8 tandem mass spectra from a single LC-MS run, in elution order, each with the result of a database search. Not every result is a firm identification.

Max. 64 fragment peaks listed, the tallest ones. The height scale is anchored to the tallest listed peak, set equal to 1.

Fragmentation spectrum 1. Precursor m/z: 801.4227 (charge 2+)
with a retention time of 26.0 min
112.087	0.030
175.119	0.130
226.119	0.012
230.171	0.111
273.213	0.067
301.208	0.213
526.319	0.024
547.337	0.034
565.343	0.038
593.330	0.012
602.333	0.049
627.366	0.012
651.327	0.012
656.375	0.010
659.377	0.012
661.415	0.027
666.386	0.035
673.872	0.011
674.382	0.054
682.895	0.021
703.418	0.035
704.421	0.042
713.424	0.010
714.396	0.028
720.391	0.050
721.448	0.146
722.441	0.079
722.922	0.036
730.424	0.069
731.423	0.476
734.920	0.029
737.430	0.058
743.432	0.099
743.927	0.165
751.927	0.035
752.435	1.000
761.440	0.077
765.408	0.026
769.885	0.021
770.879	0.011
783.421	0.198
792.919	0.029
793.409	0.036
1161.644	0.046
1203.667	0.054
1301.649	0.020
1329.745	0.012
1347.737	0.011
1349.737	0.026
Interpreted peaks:
- 175.119: y1 +R
- 721.448: y6
- 1301.649: y11
- 651.327: y11^2+
- 301.208: b1 +(+229.16)-A
- 526.319: b3 +PQ
- 627.366: b4 +T
- 714.396: b5 +S
- 704.421: y6-17
- 1203.667: y11-98
- 602.333: y11-98^2+
- 783.421: b6-98
- 1329.745: b11-98
- 273.213: a1
- 752.435: prec-98^2+
- 226.119: int. PQ
- 547.337: int. PPPVR
- 112.087: Imm-R-17
- 230.171: intact tag
Interpretation: (+229.16)-APQTSS(+79.97)PPPVRR
Estimated confidence: near certain, 98%
Alternative assignments: nothing close

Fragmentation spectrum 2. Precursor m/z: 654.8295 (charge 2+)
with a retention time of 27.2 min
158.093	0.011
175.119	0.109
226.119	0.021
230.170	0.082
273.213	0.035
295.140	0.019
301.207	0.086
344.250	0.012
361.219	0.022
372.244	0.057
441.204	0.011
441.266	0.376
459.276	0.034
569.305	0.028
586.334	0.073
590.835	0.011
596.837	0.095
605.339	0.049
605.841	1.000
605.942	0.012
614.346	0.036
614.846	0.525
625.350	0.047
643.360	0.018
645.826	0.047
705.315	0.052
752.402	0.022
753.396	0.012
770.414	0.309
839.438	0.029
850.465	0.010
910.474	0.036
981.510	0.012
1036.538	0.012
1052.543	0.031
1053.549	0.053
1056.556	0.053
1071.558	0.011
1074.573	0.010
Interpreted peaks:
- 175.119: y1 +R
- 361.219: y3 +SV
- 586.334: y5 +PQ
- 770.414: y7 +PS
- 301.207: b1 +(+229.16)-A
- 372.244: b2 +A
- 158.093: y1-17
- 569.305: y5-17
- 752.402: y7-18
- 753.396: y7-17
- 839.438: y8-98
- 910.474: y9-98
- 441.266: b3-98
- 625.350: b5-98
- 705.315: b5-18
- 850.465: b7-98
- 273.213: a1
- 344.250: a2
- 605.841: prec-98^2+
- 645.826: prec-18^2+
- 226.119: int. PQ
- 230.170: intact tag
Interpretation: (+229.16)-AAS(+79.97)PSPQSVR
Estimated confidence: near certain, 99%
Alternative assignments: nothing close

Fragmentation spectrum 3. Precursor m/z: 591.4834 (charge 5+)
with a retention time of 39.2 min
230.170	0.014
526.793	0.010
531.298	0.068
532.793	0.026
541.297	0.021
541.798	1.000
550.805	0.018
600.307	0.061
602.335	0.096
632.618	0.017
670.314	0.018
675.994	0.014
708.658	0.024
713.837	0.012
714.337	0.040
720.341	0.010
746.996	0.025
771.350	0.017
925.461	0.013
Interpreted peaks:
- 600.307: y6
- 632.618: y18^3+
- 670.314: y19^3+ +I
- 708.658: y20^3+ +D
- 746.996: y21^3+ +D
- 531.298: b3 +(+229.16)-SVD
- 602.335: b4 +A
- 230.170: intact tag
Interpretation: (+229.16)-SVDALDDINRPGSTESGRSS(+79.97)PPSSGR
Estimated confidence: long shot, 30%
Alternative assignments: (+229.16)-SVDALDDINRPGSTES(+79.97)GRSSPPSSGR, long shot, 20%; (+229.16)-SVDALDDINRPGS(+79.97)TESGRSSPPSSGR, long shot, 15%; (+229.16)-SVDALDDINRPGSTESGRS(+79.97)SPPSSGR, long shot, 15%
Same sequence; the site is what is uncertain.

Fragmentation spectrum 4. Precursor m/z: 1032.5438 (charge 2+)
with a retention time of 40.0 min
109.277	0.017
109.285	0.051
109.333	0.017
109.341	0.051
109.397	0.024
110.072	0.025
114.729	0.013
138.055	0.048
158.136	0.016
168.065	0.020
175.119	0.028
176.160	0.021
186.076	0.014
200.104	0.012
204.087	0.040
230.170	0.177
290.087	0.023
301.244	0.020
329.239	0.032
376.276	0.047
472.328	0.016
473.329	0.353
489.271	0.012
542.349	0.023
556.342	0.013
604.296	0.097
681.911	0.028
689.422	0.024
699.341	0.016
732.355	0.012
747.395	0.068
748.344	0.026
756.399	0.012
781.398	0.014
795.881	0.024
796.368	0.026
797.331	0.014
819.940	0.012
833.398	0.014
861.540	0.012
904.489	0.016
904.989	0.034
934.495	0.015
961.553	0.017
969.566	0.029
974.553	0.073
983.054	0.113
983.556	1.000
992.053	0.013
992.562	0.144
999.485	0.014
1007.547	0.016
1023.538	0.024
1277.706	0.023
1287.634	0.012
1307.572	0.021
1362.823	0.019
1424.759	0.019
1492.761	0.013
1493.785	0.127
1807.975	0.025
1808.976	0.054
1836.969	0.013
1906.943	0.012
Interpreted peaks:
- 376.276: y1 +K(+229.16)
- 473.329: y2 +P
- 329.239: b1 +(+229.16)-V
- 489.271: b2 +C(+57.02)
- 604.296: b3 +D
- 732.355: b4 +Q
- 833.398: b5 +T
- 1424.759: b8 +SK(+229.16)F
- 542.349: y3-98
- 689.422: y4-98
- 1362.823: y8-98
- 681.911: y8-98^2+
- 1493.785: b9-98
- 747.395: b9-98^2+
- 301.244: a1
- 983.556: prec-98^2+
- 1023.538: prec-18^2+
- 230.170: intact tag
Interpretation: (+229.16)-VC(+57.02)DQTSK(+229.16)FS(+79.97)PK(+229.16)
Estimated confidence: near certain, 99%
Alternative assignments: nothing close

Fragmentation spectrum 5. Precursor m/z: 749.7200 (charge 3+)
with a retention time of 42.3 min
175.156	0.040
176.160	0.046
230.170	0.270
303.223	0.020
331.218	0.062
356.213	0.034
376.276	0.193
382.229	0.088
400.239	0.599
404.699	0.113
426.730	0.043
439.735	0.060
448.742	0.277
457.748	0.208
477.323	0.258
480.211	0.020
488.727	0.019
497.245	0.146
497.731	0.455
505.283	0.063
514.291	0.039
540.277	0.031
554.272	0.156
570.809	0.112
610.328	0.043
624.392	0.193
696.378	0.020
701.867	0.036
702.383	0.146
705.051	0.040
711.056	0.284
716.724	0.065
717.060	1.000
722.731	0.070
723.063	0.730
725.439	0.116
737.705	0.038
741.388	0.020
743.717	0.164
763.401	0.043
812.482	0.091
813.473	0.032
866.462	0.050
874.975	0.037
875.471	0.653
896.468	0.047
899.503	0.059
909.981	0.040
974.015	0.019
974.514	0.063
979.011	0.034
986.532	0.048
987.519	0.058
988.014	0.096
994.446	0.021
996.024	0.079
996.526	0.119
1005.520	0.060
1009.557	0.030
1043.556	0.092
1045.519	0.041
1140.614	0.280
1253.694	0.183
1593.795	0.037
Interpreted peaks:
- 376.276: y1 +K(+229.16)
- 477.323: y2 +T
- 624.392: y3 +F
- 725.439: y4 +T
- 899.503: y6 +SS
- 986.532: y7 +S
- 1043.556: y8 +G
- 1140.614: y9 +P
- 570.809: y9^2+
- 1253.694: y10 +L
- 875.471: y15^2+
- 331.218: b1 +(+229.16)-T
- 404.699: b5^2+
- 497.731: b7^2+ +AD
- 554.272: b8^2+ +L
- 866.462: y15-18^2+
- 909.981: y16-98^2+
- 400.239: b2-98
- 480.211: b2-18
- 448.742: b7-98^2+
- 488.727: b7-18^2+
- 1009.557: b8-98
- 505.283: b8-98^2+
- 763.401: b14-98^2+
- 303.223: a1
- 717.060: prec-98^3+
- 743.717: prec-18^3+
- 497.245: int. PGRAD
- 610.328: int. PGRADL
- 230.170: intact tag
Interpretation: (+229.16)-TS(+79.97)PGRADLPGSSSTFTK(+229.16)
Estimated confidence: near certain, 99%
Alternative assignments: nothing close

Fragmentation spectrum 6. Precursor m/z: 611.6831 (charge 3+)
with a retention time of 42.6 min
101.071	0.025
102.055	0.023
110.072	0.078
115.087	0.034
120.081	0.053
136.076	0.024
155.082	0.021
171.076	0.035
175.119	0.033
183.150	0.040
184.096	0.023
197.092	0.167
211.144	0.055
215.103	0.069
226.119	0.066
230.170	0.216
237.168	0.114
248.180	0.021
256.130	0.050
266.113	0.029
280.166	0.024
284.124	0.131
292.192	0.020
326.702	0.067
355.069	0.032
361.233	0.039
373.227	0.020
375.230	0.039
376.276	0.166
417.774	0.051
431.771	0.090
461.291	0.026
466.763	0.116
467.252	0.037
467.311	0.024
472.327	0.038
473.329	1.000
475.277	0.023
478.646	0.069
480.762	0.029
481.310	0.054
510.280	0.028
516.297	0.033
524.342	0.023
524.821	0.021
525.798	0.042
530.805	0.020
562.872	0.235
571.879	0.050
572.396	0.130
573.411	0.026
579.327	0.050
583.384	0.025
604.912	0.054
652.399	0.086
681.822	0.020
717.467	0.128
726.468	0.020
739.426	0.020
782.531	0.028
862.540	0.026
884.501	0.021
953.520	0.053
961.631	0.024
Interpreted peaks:
- 376.276: y1 +K(+229.16)
- 473.329: y2 +P
- 237.168: y2^2+
- 572.396: y3 +V
- 782.531: y5 +PL
- 215.103: b2 +(+42.01)-AT
- 884.501: b6
- 604.912: y7-98^2+
- 717.467: y9-98^2+
- 197.092: b2-18
- 284.124: b3-18
- 953.520: b7-98
- 183.150: int. PL-28
- 211.144: int. PL
- 226.119: int. PQ
- 101.071: Imm-Q
- 230.170: intact tag
Interpretation: (+42.01)-ATSPQK(+229.16)S(+79.97)PLVPK(+229.16)
Estimated confidence: near certain, 99%
Alternative assignments: nothing close

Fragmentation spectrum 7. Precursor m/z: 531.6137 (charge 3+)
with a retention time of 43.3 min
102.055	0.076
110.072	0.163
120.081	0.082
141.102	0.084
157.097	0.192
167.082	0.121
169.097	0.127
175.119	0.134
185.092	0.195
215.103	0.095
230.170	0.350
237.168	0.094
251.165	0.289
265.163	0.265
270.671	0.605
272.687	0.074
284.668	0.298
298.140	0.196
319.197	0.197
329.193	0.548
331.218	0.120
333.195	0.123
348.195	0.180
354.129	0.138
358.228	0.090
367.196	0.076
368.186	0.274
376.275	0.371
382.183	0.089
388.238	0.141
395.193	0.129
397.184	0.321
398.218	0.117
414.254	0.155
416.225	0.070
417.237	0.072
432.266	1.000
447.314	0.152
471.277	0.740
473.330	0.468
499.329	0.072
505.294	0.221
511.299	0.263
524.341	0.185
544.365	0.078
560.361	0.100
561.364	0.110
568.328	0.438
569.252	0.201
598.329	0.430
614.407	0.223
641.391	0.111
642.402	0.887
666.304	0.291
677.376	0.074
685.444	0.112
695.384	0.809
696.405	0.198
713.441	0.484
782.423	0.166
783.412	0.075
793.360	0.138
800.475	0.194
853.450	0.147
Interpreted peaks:
- 175.119: y1 +R
- 329.193: y3 +PG
- 793.360: y7
- 397.184: y7^2+
- 331.218: b1 +(+229.16)-T
- 432.266: b2 +T
- 642.402: b4 +PL
- 713.441: b5 +A
- 800.475: b6 +S
- 398.218: y4-98
- 598.329: y6-98
- 695.384: y7-98
- 348.195: y7-98^2+
- 782.423: y8-98
- 853.450: y9-98
- 414.254: b2-18
- 614.407: a4
- 685.444: a5
- 157.097: int. SP-28
- 167.082: int. SP-18
- 185.092: int. SP
- 230.170: intact tag
Interpretation: (+229.16)-TTPLASPSLS(+79.97)PGR
Estimated confidence: near certain, 98%
Alternative assignments: nothing close

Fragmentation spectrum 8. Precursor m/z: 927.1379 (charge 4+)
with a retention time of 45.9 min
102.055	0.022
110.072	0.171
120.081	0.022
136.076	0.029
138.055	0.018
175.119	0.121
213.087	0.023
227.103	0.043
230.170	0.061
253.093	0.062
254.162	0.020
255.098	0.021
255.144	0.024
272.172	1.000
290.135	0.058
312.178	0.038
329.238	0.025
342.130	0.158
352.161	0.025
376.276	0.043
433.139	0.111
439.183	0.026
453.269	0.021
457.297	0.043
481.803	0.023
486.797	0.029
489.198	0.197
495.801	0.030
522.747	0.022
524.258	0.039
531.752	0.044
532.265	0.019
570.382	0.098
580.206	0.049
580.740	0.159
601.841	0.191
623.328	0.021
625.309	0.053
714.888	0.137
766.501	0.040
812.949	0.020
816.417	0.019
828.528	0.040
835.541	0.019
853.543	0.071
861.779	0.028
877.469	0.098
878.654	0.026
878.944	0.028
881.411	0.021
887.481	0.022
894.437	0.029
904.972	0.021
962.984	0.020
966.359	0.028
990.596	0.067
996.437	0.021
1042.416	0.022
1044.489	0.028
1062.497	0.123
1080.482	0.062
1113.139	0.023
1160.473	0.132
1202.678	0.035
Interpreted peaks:
- 175.119: y1 +R
- 272.172: y2 +P
- 524.258: y4 +HD
- 623.328: y5 +V
- 881.411: y7 +EE
- 996.437: y8 +D
- 329.238: b1 +(+229.16)-V
- 457.297: b2 +Q
- 570.382: b3 +I
- 766.501: b5 +PV
- 853.543: b6 +S
- 990.596: b7 +H
- 495.801: b7^2+
- 1202.678: b9 +PD
- 601.841: b9^2+
- 714.888: b11^2+ +PE
- 812.949: b13^2+ +PV
- 254.162: y2-18
- 255.144: y2-17
- 486.797: b7-18^2+
- 904.972: b15-98^2+
- 213.087: int. PD
- 227.103: int. PE
- 253.093: int. HD
- 342.130: int. DPE
- 352.161: int. VHD
- 439.183: int. PDPE
- 102.055: Imm-E
- 110.072: Imm-H
- 136.076: Imm-Y
- 230.170: intact tag
Interpretation: (+229.16)-VQIPVSHPDPEPVS(+79.97)DNEDDS(+79.97)YDEEVHDPR
Estimated confidence: toss-up, 50%
Alternative assignments: (+229.16)-VQIPVSHPDPEPVS(+79.97)DNEDDSY(+79.97)DEEVHDPR, long shot, 35%; (+229.16)-VQIPVSHPDPEPVSDNEDDS(+79.97)Y(+79.97)DEEVHDPR, long shot, 5%
Same sequence; the site is what is uncertain.

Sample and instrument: Taxon: Mus musculus. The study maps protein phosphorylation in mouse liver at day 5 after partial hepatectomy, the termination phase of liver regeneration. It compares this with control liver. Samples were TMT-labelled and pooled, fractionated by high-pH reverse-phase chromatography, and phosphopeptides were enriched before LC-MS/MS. Liver lysed in 8 M urea, reduced, alkylated and trypsin-digested. Peptides TMT-labelled and pooled, fractionated by high-pH reverse-phase HPLC into 12 fractions, IMAC phosphopeptide enrichment, then LC-MS/MS on a Q Exactive Plus. Sample details: material: liver; extract: phosphopeptides (IMAC enrichment). Enzymatic digestion was performed using trypsin. The measurements used Q Exactive Plus as the mass spectrometer and HCD for fragmentation.